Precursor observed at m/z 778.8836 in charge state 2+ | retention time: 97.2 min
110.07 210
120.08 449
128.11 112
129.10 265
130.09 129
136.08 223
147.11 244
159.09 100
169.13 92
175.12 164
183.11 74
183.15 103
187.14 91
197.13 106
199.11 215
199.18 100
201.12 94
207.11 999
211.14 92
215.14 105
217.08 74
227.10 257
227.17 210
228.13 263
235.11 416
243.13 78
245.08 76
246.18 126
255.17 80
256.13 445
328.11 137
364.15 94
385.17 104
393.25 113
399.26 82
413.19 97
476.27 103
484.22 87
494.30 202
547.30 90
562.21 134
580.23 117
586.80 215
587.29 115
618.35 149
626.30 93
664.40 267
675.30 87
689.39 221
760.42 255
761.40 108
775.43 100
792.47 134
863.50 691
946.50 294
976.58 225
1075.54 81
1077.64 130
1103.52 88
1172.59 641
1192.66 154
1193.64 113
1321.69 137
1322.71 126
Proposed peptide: (+27.99)-NLEPEWAAAATEVK (0.85)
Elemental formula: C69H105N17O24 | Theoretical neutral mass: 1555.7518 Da | Error: +0.5 ppm | Matched intensity: 33% | Bond coverage: 11 of 13 | Source protein: Protein disulfide-isomerase A6 (Pdia6, Q922R8) | Protein's organism: Mus musculus | Precursor neutral mass: 1555.753 Da | Residues whose order the peaks leave open: N1-L2, T11-E12
Fragment ions:
110.07 210 none
120.08 449 none
128.11 112 none
129.10 265 y1-H2O
130.09 129 y1-NH3
136.08 223 none
147.11 244 y1
159.09 100 immonium W
169.13 92 none
175.12 164 none
183.11 74 none
183.15 103 none
187.14 91 none
197.13 106 none
199.11 215 none
199.18 100 none
201.12 94 none
207.11 999 none
211.14 92 none
215.14 105 none
217.08 74 none
227.10 257 none
227.17 210 none
228.13 263 a2
235.11 416 none
243.13 78 none
245.08 76 none
246.18 126 y2
255.17 80 none
256.13 445 b2
328.11 137 none
364.15 94 none
385.17 104 b3
393.25 113 none
399.26 82 none
413.19 97 none
476.27 103 y4
484.22 87 internal PEWA
494.30 202 none
547.30 90 y5
562.21 134 none
580.23 117 none
586.80 215 y11^2+
587.29 115 none
618.35 149 y6
626.30 93 internal PEWAAA
664.40 267 none
675.30 87 none
689.39 221 y7
760.42 255 y8
761.40 108 none
775.43 100 none
792.47 134 none
863.50 691 none
946.50 294 y9
976.58 225 none
1075.54 81 y10
1077.64 130 none
1103.52 88 none
1172.59 641 y11
1192.66 154 none
1193.64 113 none
1321.69 137 none
1322.71 126 none

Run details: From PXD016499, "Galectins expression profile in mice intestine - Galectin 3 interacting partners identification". Species sampled: Mus musculus. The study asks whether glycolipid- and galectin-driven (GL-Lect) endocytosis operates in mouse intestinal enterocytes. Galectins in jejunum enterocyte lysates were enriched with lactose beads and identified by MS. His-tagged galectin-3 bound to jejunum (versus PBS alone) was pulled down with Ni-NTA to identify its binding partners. Proteolysis: trypsin. Fragment ions were generated by HCD.